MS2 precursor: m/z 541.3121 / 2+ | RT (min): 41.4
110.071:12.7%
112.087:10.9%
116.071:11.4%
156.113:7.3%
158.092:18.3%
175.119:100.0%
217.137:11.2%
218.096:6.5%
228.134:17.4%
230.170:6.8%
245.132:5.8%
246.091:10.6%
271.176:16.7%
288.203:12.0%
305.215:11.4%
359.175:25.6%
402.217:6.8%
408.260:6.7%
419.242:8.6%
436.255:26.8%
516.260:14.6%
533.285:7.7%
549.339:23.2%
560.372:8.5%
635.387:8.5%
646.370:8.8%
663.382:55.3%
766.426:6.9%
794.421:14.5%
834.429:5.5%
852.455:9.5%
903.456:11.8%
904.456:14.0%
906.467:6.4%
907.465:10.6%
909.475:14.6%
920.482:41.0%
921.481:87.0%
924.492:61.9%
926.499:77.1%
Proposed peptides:
1. (+304.21)-ALAIMCR: 0.45
Observed mass: 1080.610 Da
Peaks accounted for:
* 175.12 = y1
* 158.09 = y1-NH3
* 305.22 = intact tag
* 112.09 = imm. R-NH3
* 560.37 = b3

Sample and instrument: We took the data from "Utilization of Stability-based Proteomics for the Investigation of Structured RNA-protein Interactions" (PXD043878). Sample: Homo sapiens. Recorded for this sample: strain: LNCaP; material: nuclear lysate. Proteins were subjected to digestion with trypsin. Mass spectrometer Orbitrap Exploris 480, fragmentation HCD.